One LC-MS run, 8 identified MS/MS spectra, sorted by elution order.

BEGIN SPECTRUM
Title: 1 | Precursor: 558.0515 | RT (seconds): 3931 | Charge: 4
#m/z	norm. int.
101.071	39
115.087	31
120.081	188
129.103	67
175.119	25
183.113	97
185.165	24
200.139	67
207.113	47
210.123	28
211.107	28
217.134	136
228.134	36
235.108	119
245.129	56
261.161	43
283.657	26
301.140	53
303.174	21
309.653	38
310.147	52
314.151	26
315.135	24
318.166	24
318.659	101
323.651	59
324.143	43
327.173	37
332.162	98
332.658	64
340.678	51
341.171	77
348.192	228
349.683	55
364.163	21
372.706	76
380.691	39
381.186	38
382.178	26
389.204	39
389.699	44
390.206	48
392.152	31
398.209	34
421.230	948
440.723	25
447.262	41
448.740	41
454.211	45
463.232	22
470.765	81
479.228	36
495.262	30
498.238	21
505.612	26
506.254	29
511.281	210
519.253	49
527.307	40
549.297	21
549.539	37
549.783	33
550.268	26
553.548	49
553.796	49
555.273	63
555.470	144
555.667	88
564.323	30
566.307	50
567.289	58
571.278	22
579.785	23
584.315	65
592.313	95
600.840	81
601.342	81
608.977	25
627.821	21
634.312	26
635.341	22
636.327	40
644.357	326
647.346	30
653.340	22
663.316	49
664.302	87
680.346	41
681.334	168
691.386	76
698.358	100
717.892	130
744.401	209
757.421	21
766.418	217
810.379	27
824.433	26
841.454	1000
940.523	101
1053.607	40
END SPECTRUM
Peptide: QVKNNNPFSFLVPPKESQR (secure)
PTMs: none
Mass error: +3.0 ppm
Peak identities: 841.45 [y7] | 421.23 [y7++] | 644.36 [y11++] | 348.19 [int(SFL)] | 766.42 [y13++] | 511.28 [y13+++] | 744.40 [y6] | 120.08 [Imm-F] | 681.33 [b6-NH3] | 217.13 [int(PF-CO)] | 717.89 [y12++] | 235.11 [int(FS)] | 940.52 [y8] | 698.36 [b6] | 332.16 [int(PFS)] | 592.31 [int(PFSFL)] | 470.77 [y8++] | 600.84 [y10++] | 601.34 [y10++ iso1] | 341.17 [b6-NH3++] | 372.71 [y6++] | 691.39 [int(PFSFLV)] | 200.14 [a2] | 584.32 [b5] | 567.29 [b5-NH3] | 245.13 [int(PF)] | 349.68 [b6++] | 340.68 [b6-H2O++] | 566.31 [b5-H2O] | 553.80 [precursor-NH3++++] | 553.55 [precursor-H2O++++] | 519.25 [y4] | 390.21 [y3] | 207.11 [int(FS-CO)] | 389.70 [b7-NH3++] | 261.16 [int(FL)] | 447.26 [int(SFLV)] | 680.35 [b6-H2O] | 1053.61 [y9] | 527.31 [y9++] | 636.33 [b11-H2O++] | 101.07 [a1] | 389.20 [b7-H2O++] | 479.23 [int(PFSF)] | 228.13 [b2] | 398.21 [b7++] | 495.26 [int(FSFL)] | 647.35 [y5] | 506.25 [b9-H2O++] | 210.12 [b2-H2O] | 211.11 [b2-NH3] | 283.66 [b5-H2O++] | 382.18 [int(FSF)] | 824.43 [y7-NH3] | 314.15 [int(PFS-H2O)] | 175.12 [y1] | 579.79 [b10-H2O++] | 463.23 [b8-NH3++] | 549.30 [y14+++]

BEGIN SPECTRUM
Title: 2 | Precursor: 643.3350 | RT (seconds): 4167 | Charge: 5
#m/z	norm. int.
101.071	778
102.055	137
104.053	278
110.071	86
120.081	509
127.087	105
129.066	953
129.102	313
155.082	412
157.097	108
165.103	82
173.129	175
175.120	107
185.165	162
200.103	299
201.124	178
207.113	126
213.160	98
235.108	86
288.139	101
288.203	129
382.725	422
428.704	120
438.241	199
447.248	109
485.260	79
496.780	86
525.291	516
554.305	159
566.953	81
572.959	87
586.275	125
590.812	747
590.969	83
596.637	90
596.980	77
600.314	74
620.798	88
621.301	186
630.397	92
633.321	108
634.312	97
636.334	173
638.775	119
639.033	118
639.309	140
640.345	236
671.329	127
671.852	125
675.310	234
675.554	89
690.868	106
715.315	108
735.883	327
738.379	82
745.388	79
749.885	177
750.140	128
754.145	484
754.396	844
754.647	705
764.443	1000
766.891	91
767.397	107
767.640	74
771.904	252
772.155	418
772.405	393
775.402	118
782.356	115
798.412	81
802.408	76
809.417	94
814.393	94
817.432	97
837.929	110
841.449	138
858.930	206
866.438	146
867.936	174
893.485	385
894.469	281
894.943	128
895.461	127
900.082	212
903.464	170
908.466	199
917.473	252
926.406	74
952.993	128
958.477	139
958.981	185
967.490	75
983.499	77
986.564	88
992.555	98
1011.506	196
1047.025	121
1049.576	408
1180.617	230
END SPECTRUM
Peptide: GAAPGHANTLGRPGVNFGGTTVMGVEPLHELR (secure)
PTMs: none
Mass error: +2.4 ppm
Peak identities: 764.44 [y6] | 129.07 [b2] | 101.07 [a2] | 590.81 [y10++] | 525.29 [y9++] | 120.08 [Imm-F] | 382.73 [y6++] | 155.08 [int(PG)] | 1049.58 [y9] | 893.49 [y7] | 735.88 [b16++] | 129.10 [int(GV-CO)] | 200.10 [b3] | 104.05 [Imm-M] | 640.35 [y11++] | 1180.62 [y10] | 438.24 [y7-H2O++] | 958.98 [b21-NH3++] | 201.12 [int(TV)] | 173.13 [int(TV-CO)] | 554.31 [y4] | 866.44 [b19++] | 958.48 [b21-H2O++] | 102.06 [Imm-E] | 288.20 [y2] | 1047.03 [y20-NH3++] | 837.93 [b18++] | 447.25 [y7++] | 157.10 [int(GV)] | 175.12 [y1] | 690.87 [y12++] | 127.09 [int(PG-CO)] | 288.14 [int(VMG)] | 992.56 [y8] | 809.42 [b17++] | 110.07 [Imm-H] | 496.78 [y8++] | 798.41 [y15++] | 967.49 [b21++]

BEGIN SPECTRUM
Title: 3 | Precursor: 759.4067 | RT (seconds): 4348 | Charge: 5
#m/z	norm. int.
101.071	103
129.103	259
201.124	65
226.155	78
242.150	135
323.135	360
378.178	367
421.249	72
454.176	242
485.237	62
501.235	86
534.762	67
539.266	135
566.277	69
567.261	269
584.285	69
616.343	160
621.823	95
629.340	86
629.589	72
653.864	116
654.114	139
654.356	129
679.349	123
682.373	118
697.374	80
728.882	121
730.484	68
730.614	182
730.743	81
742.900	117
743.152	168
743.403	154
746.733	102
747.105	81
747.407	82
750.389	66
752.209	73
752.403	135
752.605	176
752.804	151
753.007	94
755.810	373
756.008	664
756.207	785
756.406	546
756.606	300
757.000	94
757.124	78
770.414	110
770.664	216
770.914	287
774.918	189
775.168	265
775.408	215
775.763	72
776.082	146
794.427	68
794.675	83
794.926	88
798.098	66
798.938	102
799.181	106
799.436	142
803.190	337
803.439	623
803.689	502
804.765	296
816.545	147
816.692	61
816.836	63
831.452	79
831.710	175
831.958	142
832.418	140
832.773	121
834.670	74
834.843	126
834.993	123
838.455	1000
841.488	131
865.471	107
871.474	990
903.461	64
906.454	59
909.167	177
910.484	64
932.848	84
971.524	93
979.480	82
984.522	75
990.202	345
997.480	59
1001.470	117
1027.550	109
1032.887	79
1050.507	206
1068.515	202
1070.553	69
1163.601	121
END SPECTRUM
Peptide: QPNMILQGDAIVTSSGKLQLNKVDENGTPKPSSLGR (probable)
PTMs: none
Mass error: +3.5 ppm
Peak identities: 838.46 [y24+++] | 871.47 [y25+++] | 756.21 [precursor-NH3^5 iso1] | 756.01 [precursor-NH3^5] | 756.41 [precursor-NH3^5 iso2] | 755.81 [precursor-H2O^5] | 323.14 [b3-NH3] | 990.20 [y29+++] | 756.61 [precursor-NH3^5 iso3] | 804.77 [y23+++] | 567.26 [b5-NH3] | 454.18 [b4-NH3] | 1050.51 [b10-H2O] | 1068.52 [b10] | 909.17 [y26+++] | 616.34 [y6] | 841.49 [y8] | 679.35 [y13++] | 1163.60 [b11-H2O] | 728.88 [y14++] | 101.07 [a1] | 746.73 [y21+++] | 621.82 [y12++] | 932.85 [y27+++] | 979.48 [b9-H2O] | 697.37 [b6] | 1032.89 [y30+++] | 421.25 [y8++] | 775.76 [y22+++] | 566.28 [b5-H2O] | 584.29 [b5] | 997.48 [b9]

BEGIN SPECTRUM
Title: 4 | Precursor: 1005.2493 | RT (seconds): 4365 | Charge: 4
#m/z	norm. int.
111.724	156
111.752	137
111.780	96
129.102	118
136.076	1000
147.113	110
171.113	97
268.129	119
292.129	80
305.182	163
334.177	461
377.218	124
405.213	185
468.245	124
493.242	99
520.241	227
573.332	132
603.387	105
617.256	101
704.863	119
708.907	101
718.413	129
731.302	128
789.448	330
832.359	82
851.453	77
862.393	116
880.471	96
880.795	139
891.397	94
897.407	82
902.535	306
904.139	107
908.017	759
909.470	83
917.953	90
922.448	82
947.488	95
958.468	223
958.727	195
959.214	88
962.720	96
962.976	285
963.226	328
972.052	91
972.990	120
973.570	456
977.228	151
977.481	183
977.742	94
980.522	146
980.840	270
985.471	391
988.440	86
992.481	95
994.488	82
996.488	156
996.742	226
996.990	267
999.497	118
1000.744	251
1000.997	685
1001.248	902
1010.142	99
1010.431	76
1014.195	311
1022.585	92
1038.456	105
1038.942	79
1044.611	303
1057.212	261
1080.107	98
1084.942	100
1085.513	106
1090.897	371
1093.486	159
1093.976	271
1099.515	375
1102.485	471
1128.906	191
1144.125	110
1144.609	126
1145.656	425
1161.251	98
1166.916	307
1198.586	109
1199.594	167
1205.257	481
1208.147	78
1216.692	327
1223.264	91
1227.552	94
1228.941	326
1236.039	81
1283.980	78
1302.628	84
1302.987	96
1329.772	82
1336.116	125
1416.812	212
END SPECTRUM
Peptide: LGYADNNTETTQASHQENTQPSTISLATAAIADKAVSAK (secure)
PTMs: none
Mass error: +2.9 ppm
Peak identities: 136.08 [Imm-Y] | 1001.25 [precursor-NH3++++ iso1] | 908.02 [y19++] | 1001.00 [precursor-NH3++++] | 1205.26 [y35+++] | 1102.49 [b20++] | 334.18 [b3] | 973.57 [y10] | 1145.66 [y12] | 1090.90 [y32+++] | 789.45 [y8] | 963.23 [y37++++ iso2] | 1216.69 [y13] | 1228.94 [y36+++] | 1014.20 [y30+++] | 1166.92 [y34+++] | 902.54 [y9] | 1044.61 [y11] | 962.98 [y37++++ iso1] | 1093.98 [b20-NH3++] | 1057.21 [y31+++] | 1000.74 [precursor-H2O++++] | 520.24 [b5] | 1416.81 [y15] | 1128.91 [y33+++] | 405.21 [b4] | 305.18 [y3] | 1093.49 [b20-H2O++] | 980.52 [y29+++] | 573.33 [y12++] | 718.41 [y7] | 731.30 [b7-NH3] | 1336.12 [b25-H2O++] | 377.22 [a4] | 129.10 [y1-H2O] | 1144.13 [y23++] | 147.11 [y1] | 904.14 [y27+++] | 603.39 [y6] | 1038.46 [b19++] | 708.91 [y15++] | 617.26 [b6-NH3] | 171.11 [b2] | 880.47 [y26+++] | 962.72 [y37++++] | 1022.59 [y21++] | 972.05 [y20++] | 1329.77 [y14] | 832.36 [b8-NH3] | 1236.04 [b23-H2O++] | 292.13 [int(GYA)] | 1208.15 [y24++] | 851.45 [y25+++]

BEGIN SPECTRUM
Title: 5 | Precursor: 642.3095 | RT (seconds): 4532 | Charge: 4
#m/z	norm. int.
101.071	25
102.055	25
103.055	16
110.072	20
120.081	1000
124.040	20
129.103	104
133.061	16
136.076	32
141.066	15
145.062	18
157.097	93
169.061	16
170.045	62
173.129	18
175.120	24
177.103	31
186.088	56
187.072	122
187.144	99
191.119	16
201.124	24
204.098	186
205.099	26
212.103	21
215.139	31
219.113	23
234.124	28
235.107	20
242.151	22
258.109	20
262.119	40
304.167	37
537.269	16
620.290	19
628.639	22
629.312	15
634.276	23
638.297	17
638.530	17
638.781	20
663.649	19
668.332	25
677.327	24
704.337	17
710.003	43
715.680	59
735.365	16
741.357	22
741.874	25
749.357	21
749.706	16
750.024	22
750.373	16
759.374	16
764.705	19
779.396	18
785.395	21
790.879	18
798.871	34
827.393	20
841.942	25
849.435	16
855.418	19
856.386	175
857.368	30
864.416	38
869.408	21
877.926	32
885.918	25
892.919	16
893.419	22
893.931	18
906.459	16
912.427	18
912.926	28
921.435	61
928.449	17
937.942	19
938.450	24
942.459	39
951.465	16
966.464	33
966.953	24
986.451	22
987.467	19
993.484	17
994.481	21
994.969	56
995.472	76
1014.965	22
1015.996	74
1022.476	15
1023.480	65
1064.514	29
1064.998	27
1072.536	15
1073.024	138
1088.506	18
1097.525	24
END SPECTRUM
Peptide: VGFSTSSLHSHGVKC[Carbamidomethyl]ADLFNFANA (probable)
PTMs: carbamidomethylation on C15
Mass error: +0.7 ppm
Peak identities: 120.08 [Imm-F] | 204.10 [y2] | 1073.02 [b20++] | 187.07 [y2-NH3] | 129.10 [a2] | 157.10 [b2] | 1016.00 [b19++] | 715.68 [b20+++] | 186.09 [y2-H2O] | 262.12 [int(FN)] | 942.46 [b18++] | 304.17 [b3] | 177.10 [int(GF-CO)] | 234.12 [int(FN-CO)] | 205.10 [int(GF)] | 885.92 [b17++] | 201.12 [int(SL)] | 219.11 [int(FA)] | 893.42 [y8-H2O] | 628.64 [b18+++] | 994.48 [y18++] | 258.11 [y3-NH3] | 110.07 [Imm-H] | 235.11 [int(FS)] | 764.71 [b21+++] | 173.13 [int(SL-CO)] | 779.40 [b8] | 191.12 [int(FA-CO)]

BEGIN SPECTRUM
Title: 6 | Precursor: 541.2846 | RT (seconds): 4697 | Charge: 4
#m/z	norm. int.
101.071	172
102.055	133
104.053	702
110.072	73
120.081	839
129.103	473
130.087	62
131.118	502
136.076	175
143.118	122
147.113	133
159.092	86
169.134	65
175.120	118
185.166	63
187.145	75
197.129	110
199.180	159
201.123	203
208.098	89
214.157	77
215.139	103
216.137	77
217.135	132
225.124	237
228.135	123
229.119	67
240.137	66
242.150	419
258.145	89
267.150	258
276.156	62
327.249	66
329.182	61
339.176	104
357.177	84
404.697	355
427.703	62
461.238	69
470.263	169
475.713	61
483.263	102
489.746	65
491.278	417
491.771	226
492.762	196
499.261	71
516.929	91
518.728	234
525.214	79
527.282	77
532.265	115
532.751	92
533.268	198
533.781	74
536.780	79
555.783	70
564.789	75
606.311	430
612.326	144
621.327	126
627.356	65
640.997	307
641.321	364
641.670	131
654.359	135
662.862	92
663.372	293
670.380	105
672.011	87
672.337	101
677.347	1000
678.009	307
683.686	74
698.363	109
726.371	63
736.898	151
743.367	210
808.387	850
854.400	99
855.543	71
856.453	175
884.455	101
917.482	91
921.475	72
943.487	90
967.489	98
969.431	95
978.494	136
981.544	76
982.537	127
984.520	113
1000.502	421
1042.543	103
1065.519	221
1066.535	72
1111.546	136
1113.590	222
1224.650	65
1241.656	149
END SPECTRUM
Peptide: LQSDALREAISGIMADSKEK (secure)
PTMs: none
Mass error: +2.0 ppm
Peak identities: 677.35 [y6] | 808.39 [y7] | 104.05 [Imm-M] | 129.10 [y1-H2O] | 606.31 [y5] | 242.15 [b2] | 491.28 [y4] | 404.70 [y7++] | 641.00 [y18+++] | 225.12 [b2-NH3] | 1065.52 [y10] | 201.12 [int(IS)] | 533.27 [y10++] | 492.76 [b9++] | 101.07 [Imm-Q] | 1241.66 [b12] | 612.33 [b12-H2O++] | 978.49 [y9] | 102.06 [Imm-E] | 147.11 [y1] | 621.33 [b12++] | 984.52 [b9] | 339.18 [y6++] | 967.49 [b9-NH3] | 917.48 [y17++] | 258.15 [y2-H2O] | 536.78 [precursor-H2O++++] | 214.16 [a2] | 683.69 [y19+++] | 921.48 [y8] | 461.24 [y8++] | 489.75 [y9++] | 130.09 [y1-NH3] | 276.16 [y2] | 329.18 [b3]

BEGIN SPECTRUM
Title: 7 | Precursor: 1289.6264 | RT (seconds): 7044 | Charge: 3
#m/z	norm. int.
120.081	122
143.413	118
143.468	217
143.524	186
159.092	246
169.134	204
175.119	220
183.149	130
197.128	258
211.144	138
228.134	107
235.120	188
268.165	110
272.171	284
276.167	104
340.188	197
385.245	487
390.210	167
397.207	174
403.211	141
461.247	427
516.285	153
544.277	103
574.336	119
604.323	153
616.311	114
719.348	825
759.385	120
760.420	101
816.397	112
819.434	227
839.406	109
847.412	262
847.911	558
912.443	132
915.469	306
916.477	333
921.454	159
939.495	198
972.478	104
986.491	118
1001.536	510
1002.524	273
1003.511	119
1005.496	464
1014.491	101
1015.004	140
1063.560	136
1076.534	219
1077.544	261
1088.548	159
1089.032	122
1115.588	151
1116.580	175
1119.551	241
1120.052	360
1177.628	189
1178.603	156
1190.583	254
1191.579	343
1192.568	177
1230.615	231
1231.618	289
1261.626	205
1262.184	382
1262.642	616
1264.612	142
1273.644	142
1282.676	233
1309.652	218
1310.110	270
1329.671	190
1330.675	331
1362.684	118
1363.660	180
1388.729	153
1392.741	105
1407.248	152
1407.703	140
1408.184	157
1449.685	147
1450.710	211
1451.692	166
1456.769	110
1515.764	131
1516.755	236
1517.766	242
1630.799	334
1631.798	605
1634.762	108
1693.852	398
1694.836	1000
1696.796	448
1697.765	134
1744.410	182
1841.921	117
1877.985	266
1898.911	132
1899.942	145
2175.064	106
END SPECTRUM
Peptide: RSNVFDPVSLDVWDPLEGFPFSTANAGESSAIANTR (secure)
PTMs: none
Mass error: +0.7 ppm
Peak identities: 719.35 [b6] | 1631.80 [b14 iso1] | 1005.50 [y10] | 1696.80 [y32-H2O++] | 461.25 [y4] | 1191.58 [y12 iso1] | 1630.80 [b14] | 916.48 [b8 iso1] | 915.47 [b8] | 1231.62 [b11 iso1] | 847.41 [y17++] | 1077.54 [y11 iso1] | 1190.58 [y12] | 159.09 [Imm-W] | 1517.77 [b13 iso2] | 1516.76 [b13 iso1] | 1230.62 [b11] | 819.43 [y8] | 175.12 [y1] | 1076.53 [y11] | 1261.63 [y13] | 340.19 [int(PLE)] | 1329.67 [b12] | 397.21 [int(PLEG)] | 390.21 [y3] | 1451.69 [b27-NH3++] | 604.32 [b5] | 1115.59 [b10] | 1449.69 [y15] | 912.44 [b16-NH3++] | 1515.76 [b13] | 120.08 [Imm-F] | 574.34 [y5] | 816.40 [b7] | 276.17 [y2] | 544.28 [int(PLEGF)]

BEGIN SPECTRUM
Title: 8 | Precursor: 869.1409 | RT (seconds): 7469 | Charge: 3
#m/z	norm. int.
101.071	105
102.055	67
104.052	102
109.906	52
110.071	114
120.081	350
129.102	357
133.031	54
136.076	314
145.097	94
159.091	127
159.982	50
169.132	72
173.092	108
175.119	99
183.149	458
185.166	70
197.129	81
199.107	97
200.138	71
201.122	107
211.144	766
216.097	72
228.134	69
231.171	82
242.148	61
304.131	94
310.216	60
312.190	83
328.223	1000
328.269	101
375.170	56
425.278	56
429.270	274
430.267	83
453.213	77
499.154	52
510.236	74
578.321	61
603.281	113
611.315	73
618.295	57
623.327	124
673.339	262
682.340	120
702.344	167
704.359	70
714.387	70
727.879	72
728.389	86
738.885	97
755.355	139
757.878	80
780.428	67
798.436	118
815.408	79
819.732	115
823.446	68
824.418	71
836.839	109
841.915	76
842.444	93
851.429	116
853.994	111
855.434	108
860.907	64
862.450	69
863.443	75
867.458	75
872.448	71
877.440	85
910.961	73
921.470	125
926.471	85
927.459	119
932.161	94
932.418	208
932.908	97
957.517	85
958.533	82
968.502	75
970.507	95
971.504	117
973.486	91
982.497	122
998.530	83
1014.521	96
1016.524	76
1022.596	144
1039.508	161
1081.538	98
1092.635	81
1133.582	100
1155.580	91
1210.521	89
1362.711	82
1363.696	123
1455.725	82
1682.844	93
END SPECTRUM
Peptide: TAMADLVLGNLDAHFLGNPLLTPLV (probable)
PTMs: none
Mass error: +0.9 ppm
Peak identities: 328.22 [y3] | 120.08 [Imm-F] | 429.27 [y4] | 702.34 [b7] | 927.46 [b18++] | 110.07 [Imm-H] | 603.28 [b6] | 173.09 [b2] | 104.05 [Imm-M] | 145.10 [a2] | 304.13 [b3] | 1682.84 [b16] | 312.19 [int(LTP)] | 231.17 [y2] | 872.45 [b9] | 425.28 [int(PLLT)] | 375.17 [b4]

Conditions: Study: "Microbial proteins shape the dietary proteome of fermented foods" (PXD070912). Experimental condition: material: tempeh; extract: SDS lysate, S-Trap tryptic peptides. The protease here was trypsin. Instrument: Orbitrap Exploris 480 (fragmentation by HCD).